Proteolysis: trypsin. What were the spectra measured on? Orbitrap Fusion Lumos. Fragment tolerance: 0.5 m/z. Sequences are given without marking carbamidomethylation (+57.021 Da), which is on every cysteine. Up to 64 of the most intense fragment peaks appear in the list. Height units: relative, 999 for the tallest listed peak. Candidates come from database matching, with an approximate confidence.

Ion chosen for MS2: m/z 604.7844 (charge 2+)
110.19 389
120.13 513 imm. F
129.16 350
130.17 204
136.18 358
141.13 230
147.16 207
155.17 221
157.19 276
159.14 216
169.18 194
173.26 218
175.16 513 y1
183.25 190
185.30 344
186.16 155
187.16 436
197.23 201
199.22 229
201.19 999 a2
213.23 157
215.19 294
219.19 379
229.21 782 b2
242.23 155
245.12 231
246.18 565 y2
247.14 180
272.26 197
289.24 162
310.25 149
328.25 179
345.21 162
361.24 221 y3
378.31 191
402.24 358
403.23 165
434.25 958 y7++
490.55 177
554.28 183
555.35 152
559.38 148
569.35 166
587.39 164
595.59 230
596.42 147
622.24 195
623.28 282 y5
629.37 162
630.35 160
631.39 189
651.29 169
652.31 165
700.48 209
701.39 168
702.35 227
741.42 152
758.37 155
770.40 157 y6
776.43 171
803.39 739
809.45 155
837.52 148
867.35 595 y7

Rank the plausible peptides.
DLLPM[+15.9949]FDDAR
Certainty: confident, 99%

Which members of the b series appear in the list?
b2.

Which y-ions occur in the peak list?
y1, y2, y3, y5, y6 and y7.